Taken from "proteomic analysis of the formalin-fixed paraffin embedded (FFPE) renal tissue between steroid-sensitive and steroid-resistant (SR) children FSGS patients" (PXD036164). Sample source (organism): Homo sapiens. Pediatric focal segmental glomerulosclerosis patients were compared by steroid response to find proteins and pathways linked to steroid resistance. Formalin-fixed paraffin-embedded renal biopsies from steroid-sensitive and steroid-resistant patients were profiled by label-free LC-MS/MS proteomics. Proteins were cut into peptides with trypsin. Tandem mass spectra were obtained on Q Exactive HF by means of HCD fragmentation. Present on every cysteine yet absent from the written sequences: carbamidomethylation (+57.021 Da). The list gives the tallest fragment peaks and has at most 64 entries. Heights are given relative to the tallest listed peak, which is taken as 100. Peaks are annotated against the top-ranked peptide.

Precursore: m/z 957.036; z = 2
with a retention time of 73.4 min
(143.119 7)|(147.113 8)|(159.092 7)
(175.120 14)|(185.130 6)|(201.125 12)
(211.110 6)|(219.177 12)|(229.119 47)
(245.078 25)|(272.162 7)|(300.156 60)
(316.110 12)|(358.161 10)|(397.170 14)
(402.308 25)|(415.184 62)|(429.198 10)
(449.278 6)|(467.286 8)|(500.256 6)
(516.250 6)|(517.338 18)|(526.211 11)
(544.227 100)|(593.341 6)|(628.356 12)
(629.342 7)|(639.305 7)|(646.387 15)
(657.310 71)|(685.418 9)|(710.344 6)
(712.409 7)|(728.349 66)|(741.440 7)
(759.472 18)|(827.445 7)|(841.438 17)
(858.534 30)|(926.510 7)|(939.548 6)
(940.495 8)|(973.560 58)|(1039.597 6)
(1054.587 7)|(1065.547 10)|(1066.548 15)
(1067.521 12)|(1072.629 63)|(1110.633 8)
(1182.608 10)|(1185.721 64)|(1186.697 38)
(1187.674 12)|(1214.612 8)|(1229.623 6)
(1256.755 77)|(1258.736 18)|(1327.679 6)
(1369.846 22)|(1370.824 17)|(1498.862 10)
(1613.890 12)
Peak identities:
147.113  y1
185.130  internal LA
201.125  a2
211.110  b2-H2O
229.119  b2
245.078  internal DE
272.162  a3
300.156  b3
358.161  internal DEL
397.170  b4-H2O
402.308  y3
415.184  b4
429.198  internal LADE
517.338  y4
526.211  b5-H2O
544.227  b5
629.342  y5-NH3
639.305  b6-H2O
646.387  y5
657.310  b6
685.418  y12++
710.344  b7-H2O
728.349  b7
741.440  y6-H2O
759.472  y6
827.445  b15++
841.438  b8
858.534  y7
940.495  b9
973.560  y8
1072.629  y9
1185.721  y10
1256.755  y11
1369.846  y12
1498.862  y13
1613.890  y14
Suggested sequence: DLADELALVDVIEDK[Methyl]LK
Confidence: moderate, 80%
Close rivals: DLADELALVDVIEDKLK[Methyl], very low, 5%
The site of the modification is ambiguous.
From protein: L-lactate dehydrogenase A chain (LDHA, P00338)
Residues: 43-59
Precursor neutral mass: 1912.057 Da